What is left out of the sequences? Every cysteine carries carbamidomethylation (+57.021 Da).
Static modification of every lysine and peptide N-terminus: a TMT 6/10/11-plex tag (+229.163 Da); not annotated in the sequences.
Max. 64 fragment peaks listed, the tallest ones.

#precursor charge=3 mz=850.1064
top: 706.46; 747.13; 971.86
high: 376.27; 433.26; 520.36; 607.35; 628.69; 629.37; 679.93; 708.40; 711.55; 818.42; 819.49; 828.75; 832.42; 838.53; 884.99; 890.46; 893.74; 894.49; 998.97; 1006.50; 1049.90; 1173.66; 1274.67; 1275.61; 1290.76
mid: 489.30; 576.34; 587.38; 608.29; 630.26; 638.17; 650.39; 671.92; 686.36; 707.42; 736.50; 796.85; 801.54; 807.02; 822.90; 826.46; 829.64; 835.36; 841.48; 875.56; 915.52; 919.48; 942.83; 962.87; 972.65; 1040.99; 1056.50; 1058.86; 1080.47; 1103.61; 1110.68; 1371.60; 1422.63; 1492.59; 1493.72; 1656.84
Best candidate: DVLEGYN(-nh3)GTIFAYGQTSSGK - 0.30
Precursor neutral mass: 2547.297 Da
Fragment assignments: 376.27: y1+ | 433.26: y2+ | 520.36: y3+ | 607.35: y4+ | 608.29: y4+ isotope | 638.17: y10++ or b10++ | 686.36: b4+ | 708.40: y5+ | 711.55: b11++ | 747.13: b12++ | 818.42: y6-H2O+ | 828.75: b13++ | 894.49: y15-H2O++ | 971.86: b16++ | 1056.50: y8+ | 1058.86: b18++ | 1274.67: y10+ or b10+

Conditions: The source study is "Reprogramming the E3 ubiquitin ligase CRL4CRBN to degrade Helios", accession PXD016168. The sample originates from Homo sapiens. Conditions of this sample: run type: fraction series; strain: Jurkat; material: cells; health: T-cell acute lymphoblastic leukemia cell line; time: 4 hours; tmt channels: vehicle (DMSO) x3, ALV1 1 µM, ALV2 1 µM; fraction: 5. Proteins were subjected to digestion with trypsin. Instrument = Orbitrap Fusion Lumos; fragmentation = CID. MS2 resolution: low (0.5 m/z tolerance).